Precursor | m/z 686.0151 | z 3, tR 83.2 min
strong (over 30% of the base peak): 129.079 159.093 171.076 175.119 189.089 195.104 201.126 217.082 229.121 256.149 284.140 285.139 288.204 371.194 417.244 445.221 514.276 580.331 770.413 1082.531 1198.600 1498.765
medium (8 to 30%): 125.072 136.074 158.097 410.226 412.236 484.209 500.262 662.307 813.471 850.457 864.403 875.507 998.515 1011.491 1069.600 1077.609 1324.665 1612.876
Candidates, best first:
- TDLDLPWEAIDRVDELR [90%]
Calculated monoisotopic mass: 2055.0273 Da
Mass error: -1.9 ppm
Bond coverage: 5 of 16
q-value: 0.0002
From protein: S-adenosylmethionine synthase (metK, Q9K5E4)
Location: 385-401
Protein's organism: Corynebacterium glutamicum
Annotated peaks: 159.093 [imm. W]; 175.119 [y1]; 189.089 [a2]; 217.082 [b2]; 288.204 [y2]; 417.244 [y3]; 770.413 [y6-NH3]; 998.515 [y8-NH3]; 1198.600 [y10-NH3]; 1498.765 [y12]

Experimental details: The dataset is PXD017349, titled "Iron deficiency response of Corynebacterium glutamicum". Derived from Corynebacterium glutamicum ATCC 13032. The digesting enzyme was trypsin. Note that the instrument was TripleTOF 6600.